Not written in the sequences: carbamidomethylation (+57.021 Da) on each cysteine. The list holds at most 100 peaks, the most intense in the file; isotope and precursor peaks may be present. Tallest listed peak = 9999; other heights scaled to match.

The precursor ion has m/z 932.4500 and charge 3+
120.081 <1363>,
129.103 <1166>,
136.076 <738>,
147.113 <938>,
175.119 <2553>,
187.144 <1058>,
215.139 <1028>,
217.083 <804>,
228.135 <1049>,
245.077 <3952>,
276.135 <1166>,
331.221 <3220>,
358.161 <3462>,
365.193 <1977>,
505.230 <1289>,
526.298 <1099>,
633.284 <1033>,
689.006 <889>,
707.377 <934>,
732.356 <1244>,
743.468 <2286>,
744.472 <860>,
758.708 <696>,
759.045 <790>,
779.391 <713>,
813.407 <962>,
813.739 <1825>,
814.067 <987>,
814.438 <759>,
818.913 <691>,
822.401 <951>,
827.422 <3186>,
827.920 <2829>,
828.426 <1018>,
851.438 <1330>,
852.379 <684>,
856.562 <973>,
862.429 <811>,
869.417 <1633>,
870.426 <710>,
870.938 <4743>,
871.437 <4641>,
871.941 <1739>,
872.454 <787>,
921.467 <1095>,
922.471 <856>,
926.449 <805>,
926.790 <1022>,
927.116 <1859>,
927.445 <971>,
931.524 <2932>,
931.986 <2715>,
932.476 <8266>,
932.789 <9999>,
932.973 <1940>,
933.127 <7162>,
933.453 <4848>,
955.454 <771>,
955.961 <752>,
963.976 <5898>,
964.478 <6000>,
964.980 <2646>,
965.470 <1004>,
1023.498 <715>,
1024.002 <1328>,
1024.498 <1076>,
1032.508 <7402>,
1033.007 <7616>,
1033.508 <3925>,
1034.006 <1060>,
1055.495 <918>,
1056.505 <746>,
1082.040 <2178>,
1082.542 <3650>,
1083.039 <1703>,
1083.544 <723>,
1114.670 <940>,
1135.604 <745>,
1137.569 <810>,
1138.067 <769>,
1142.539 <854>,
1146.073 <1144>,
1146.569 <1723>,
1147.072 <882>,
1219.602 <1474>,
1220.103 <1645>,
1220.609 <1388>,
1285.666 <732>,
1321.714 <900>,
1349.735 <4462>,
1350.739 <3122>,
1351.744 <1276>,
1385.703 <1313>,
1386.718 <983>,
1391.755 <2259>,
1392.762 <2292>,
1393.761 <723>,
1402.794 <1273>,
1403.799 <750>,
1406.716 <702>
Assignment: DEIFQVHWSPHNETILASSGTDRR (confidence 0.99)
Modified residues: none
Elemental formula: C121H183N37O40
Calculated monoisotopic mass: 2794.3423 Da
Precursor error: -5.1 ppm
Organism: Homo sapiens
Observed mass: 2794.328 Da
Labelled peaks: 175.119 (y1 +R), 331.221 (y2 +R), 827.422 (y15 2+), 870.938 (y16 2+ +S), 963.976 (y17 2+ +W), 1032.508 (y18 2+ +H), 1082.040 (y19 2+ +V), 1146.073 (y20 2+ +Q), 1219.602 (y21 2+ +F), 813.407 (y21 3+), 245.077 (b2 +DE), 358.161 (b3 +I), 505.230 (b4 +F), 633.284 (b5 +Q), 732.356 (b6 +V), 869.417 (b7 +H), 1055.495 (b8 +W), 1142.539 (b9 +S), 818.913 (y15-NH3 2+), 862.429 (y16-NH3 2+), 955.454 (y17-NH3 2+), 1023.498 (y18-H2O 2+), 217.083 (a2), 926.449 (precursor-H2O 3+), 187.144 (internal TI-CO), 215.139 (internal TI), 228.135 (internal QV), 276.135 (internal FQ), 365.193 (internal QVH), 120.081 (immonium F), 813.739 (y21 3+ isotope), 814.067 (y21 3+ 2nd isotope), 827.920 (y15 2+ isotope), 828.426 (y15 2+ 2nd isotope), 870.426 (b7 isotope), 871.437 (y16 2+ isotope), 871.941 (y16 2+ 2nd isotope), 926.790 (precursor-H2O 3+ isotope), 955.961 (y17-NH3 2+ isotope), 964.478 (y17 2+ isotope), 964.980 (y17 2+ 2nd isotope), 1024.002 (y18-H2O 2+ isotope), 1024.498 (y18-H2O 2+ 2nd isotope), 1033.007 (y18 2+ isotope), 1033.508 (y18 2+ 2nd isotope), 1034.006 (y18 2+ 3rd isotope), 1056.505 (b8 isotope), 1082.542 (y19 2+ isotope), 1083.039 (y19 2+ 2nd isotope), 1083.544 (y19 2+ 3rd isotope), 1146.569 (y20 2+ isotope), 1147.072 (y20 2+ 2nd isotope), 1220.103 (y21 2+ isotope), 1220.609 (y21 2+ 2nd isotope)

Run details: The origin of the sample is Homo sapiens. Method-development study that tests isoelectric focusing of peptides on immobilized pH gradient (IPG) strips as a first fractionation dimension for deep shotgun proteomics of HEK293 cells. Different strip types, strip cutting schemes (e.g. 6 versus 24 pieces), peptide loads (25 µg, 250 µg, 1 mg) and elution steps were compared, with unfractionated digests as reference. Sample details: run type: fraction series; strain: HEK293; material: cells; dose: 250 µg peptide; fraction: 04. Digestion enzyme: trypsin. Acquired with HCD fragmentation.